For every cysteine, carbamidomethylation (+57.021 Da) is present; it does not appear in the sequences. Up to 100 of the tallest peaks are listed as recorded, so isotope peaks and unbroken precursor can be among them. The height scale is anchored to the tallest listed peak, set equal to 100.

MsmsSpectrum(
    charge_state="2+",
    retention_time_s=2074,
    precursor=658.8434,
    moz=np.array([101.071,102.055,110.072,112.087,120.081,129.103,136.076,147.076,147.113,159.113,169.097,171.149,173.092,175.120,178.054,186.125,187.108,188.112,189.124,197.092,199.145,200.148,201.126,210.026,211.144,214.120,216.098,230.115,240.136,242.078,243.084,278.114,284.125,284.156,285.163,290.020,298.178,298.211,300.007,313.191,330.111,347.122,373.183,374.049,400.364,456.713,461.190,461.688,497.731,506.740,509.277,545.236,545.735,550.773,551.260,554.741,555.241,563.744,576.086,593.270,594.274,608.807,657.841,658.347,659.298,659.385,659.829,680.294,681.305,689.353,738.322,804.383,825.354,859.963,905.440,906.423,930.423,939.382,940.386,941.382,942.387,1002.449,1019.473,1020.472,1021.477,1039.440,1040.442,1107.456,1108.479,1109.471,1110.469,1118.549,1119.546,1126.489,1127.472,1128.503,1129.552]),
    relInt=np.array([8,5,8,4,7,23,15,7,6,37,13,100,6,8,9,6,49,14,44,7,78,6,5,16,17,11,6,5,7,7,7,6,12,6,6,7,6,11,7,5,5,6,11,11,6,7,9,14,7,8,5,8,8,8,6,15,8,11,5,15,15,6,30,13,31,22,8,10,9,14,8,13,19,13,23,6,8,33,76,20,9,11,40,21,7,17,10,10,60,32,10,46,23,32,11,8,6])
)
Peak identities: [(101.071, "immonium Q"), (112.087, "immonium R-NH3"), (171.149, "a2"), (189.124, "y2"), (199.145, "b2"), (200.148, "b2+i"), (298.211, "b3"), (373.183, "int. DRT"), (550.773, "y10-H2O²⁺"), (551.260, "y10-NH3²⁺"), (689.353, "y6"), (804.383, "y7"), (905.440, "y8"), (1002.449, "y9-NH3"), (1019.473, "y9"), (1020.472, "y9+i"), (1021.477, "y9+2i"), (1118.549, "y10"), (1119.546, "y10+i")]
Best match: VVVNTDDRTQVA (confidence 99%)
PTMs: none | Formula: C54H93N17O21 | Share of listed intensity explained: 31% | Backbone bonds with an ion: 6 of 11 | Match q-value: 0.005 | Source protein: Sedoheptulose-1,7-bisphosphatase, chloroplastic (AXG93_868s1570, A0A176VK27) | Position in protein: 357-368 | Organism: Marchantia polymorpha | Precursor neutral mass: 1315.672 Da | Cleavage: one end was not made by the enzyme

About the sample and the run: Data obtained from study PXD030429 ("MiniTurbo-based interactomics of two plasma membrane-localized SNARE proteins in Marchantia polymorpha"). The sample comes from Marchantia polymorpha. Enzyme used for proteolysis: trypsin. Fragmentation was carried out by HCD, with Q Exactive as the instrument.